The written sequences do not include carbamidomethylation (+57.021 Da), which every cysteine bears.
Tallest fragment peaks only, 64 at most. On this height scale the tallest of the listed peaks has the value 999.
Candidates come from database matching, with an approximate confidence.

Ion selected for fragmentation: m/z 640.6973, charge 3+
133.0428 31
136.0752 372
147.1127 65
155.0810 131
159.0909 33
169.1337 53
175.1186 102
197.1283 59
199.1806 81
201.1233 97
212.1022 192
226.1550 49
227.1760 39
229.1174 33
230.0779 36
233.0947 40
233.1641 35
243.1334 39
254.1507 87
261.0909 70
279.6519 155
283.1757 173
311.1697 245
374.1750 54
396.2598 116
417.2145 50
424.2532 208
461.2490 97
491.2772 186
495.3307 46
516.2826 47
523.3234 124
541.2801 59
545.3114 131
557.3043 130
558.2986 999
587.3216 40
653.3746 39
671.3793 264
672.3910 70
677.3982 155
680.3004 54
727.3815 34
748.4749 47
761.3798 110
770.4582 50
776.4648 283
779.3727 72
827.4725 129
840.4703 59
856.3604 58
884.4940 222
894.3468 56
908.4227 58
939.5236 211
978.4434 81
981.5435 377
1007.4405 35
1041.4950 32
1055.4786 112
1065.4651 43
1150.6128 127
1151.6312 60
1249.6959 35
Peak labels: 175.1186 [y1], 461.2490 [y5], 558.2986 [y6], 279.6519 [y6^2+], 671.3793 [y7], 770.4582 [y8], 827.4725 [y9], 884.4940 [y10], 981.5435 [y11], 491.2772 [y11^2+], 197.1283 [b2], 254.1507 [b3], 523.3234 [b6], 677.3982 [b8], 776.4648 [b9], 939.5236 [b10], 1150.6128 [b13], 1249.6959 [b14], 541.2801 [y6-NH3], 653.3746 [y7-H2O], 169.1337 [a2], 226.1550 [a3], 495.3307 [a6], 748.4749 [a9], 155.0810 [internal PG], 212.1022 [internal PGG], 311.1697 [internal PGVG], 417.2145 [internal PGVY], 424.2532 [internal PGVGL], 136.0752 [immonium Y]
Candidates:
#1 VPGVGLPGVYPGGVLPGTGAR (confidence 0.99)
Modifications: none | Monoisotopic mass: 1919.0629 Da | Backbone bonds with an ion: 13 of 20 | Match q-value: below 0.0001 | Order not fixed by the main ion series: V1-P2, V4-L6, P7-G8, G17-A20

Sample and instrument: This one is from Canis lupus lupus. The study tests whether an injectable silk fibroin hydrogel containing magnetic nanohydroxyapatite and/or osteogenic growth peptide promotes osteogenic differentiation of canine periodontal ligament stem cells. Proteomics of cells cultured with the different hydrogel formulations was used to identify the signalling pathways involved. Proteins extracted in urea/TEAB with protease inhibitor (EasyPep kit), reduced with TCEP, alkylated with iodoacetamide, digested 3 h, cleaned up, dried and resuspended in 0.1% formic acid; analysed on a Q Exactive. Enzyme used for proteolysis: trypsin. The data come from Q Exactive.